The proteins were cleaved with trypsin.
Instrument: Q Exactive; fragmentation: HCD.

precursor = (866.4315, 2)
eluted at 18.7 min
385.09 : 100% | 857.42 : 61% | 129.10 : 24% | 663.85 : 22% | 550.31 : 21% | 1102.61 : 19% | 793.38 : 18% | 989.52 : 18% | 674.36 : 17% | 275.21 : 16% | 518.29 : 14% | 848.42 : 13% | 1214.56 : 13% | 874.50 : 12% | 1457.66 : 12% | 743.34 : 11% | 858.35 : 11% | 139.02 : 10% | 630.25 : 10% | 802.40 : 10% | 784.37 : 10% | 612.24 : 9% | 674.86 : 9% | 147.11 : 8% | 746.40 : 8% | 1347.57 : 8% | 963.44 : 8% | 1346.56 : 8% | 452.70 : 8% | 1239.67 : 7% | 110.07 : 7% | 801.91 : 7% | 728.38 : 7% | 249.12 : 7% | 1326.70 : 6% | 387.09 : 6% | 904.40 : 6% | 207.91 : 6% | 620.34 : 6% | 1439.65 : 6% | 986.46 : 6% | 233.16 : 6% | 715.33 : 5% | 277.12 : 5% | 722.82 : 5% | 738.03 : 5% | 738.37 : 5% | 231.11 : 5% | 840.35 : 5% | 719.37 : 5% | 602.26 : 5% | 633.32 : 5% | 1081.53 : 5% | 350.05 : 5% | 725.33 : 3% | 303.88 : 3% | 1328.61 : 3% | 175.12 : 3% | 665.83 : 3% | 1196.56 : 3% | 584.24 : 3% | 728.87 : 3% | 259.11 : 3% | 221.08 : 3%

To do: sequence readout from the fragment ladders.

Neutral mass 1730.848 Da (precursor m/z 866.4315, 2+).

y ions: C-terminus first, starting mass water plus a proton (19.018):
y1 147.11: +128.09 = K
y2 275.21: +128.10 = K
y4 518.29: +243.08 = perhaps D + Q, or E + N (order unknown)
y5 633.32: +115.03 = D
y6 746.40: +113.08 = L/I
y7 874.50: +128.10 = K
y8 989.52: +115.02 = D
y9 1102.61: +113.09 = L/I
y10 1239.67: +137.06 = H
y11 1326.70: +87.03 = S
Difference between MH+ and the last y ion: 405.16 = unidentified residues

b-ion series, N-terminus onward, starting at 1.007 (a proton):
b2 277.12: +276.11 = perhaps E + F (order unknown)
b 630.25: +353.13 = unidentified residues
b 743.34: +113.09 = L/I
b 986.46: +243.12 = perhaps D + K, or G + W, or R + S (order unknown)
b 1214.56: +228.10 = perhaps D + L/I, or E + V, or M + P, or N + N (order unknown)
b 1328.61: +114.05 = N
b 1457.66: +129.05 = E
Mass difference, last b ion to MH+ minus H2O: 256.19 = tentatively K + K

The complement of y 1326.70 lies 129.04 from b 277.12: E

Combined: [276.11]ESHLDKLDNEKK. These steps give only the mass of each gap. L stands for leucine or isoleucine, which have the same mass.

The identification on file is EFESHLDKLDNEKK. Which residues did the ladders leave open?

276.11 Da is EF, whose residues add up to 276.111.
Calculated mass 1730.848 Da; observed 1730.848 Da.

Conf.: 99%
Interpreted peaks:
147.11	y1
275.21	y2
518.29	y4
633.32	y5
746.40	y6
874.50	y7
989.52	y8
1102.61	y9
1239.67	y10
620.34	y10^2+
1326.70	y11
663.85	y11^2+
728.38	y12^2+
801.91	y13^2+
277.12	b2
630.25	b5
743.34	b6
986.46	b8
1214.56	b10
1328.61	b11
1457.66	b12
793.38	b13^2+
129.10	y1-H2O
719.37	y12-H2O^2+
259.11	b2-H2O
612.24	b5-H2O
725.33	b6-H2O
840.35	b7-H2O
1081.53	b9-H2O
1196.56	b10-H2O
1439.65	b12-H2O
784.37	b13-H2O^2+
249.12	a2
602.26	a5
857.42	precursor-H2O^2+
110.07	imm H
802.40	y13^2+ isotope